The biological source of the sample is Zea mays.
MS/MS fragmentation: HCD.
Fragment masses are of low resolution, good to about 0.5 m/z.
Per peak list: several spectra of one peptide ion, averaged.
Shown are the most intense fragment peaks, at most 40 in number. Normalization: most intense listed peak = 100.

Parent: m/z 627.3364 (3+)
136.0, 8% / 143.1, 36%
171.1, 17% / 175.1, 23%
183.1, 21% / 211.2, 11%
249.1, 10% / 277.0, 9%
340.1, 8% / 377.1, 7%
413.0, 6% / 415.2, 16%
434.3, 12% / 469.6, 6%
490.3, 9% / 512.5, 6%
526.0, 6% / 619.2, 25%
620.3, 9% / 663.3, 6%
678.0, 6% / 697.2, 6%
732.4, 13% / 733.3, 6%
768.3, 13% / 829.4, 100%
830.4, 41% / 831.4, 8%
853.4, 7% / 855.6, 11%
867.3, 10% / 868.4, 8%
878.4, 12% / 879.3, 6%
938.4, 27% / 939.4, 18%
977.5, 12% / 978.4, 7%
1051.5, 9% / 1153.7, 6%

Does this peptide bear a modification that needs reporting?
Yes, the peptide bears oxidation on M8.

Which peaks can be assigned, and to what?
a_2+ = 143.1; b_2+ = 171.1; y_1+ = 175.1; y_3+ = 377.1; y_7++ = 415.2; b_8++ = 434.3; b_9++ = 469.6; y_4+ = 490.3; y_5+ = 619.2; y_5+ isotope = 620.3; b_6+ = 663.3; y_12++ = 678.0; y_6+ = 732.4; y_6+ isotope = 733.3; y_7+ = 829.4; y_7+ isotope = 830.4; b_16++ = 853.4; y_15++ = 855.6; b_8+ = 867.3; b_9+ = 938.4; b_9+ isotope = 939.4; b_10+ = 1051.5

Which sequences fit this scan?
AVEILHGM(+15.99)AIPIELSDR
ID confidence: confident, 99%

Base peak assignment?
m/z 829.4 corresponds to y_7+, i.e. the last 7 residues (PIELSDR), charge 1+.

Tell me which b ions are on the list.
b2, b6, b8, b9, b10 and b16.

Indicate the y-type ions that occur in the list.
y1, y3, y4, y5, y6, y7, y12 and y15.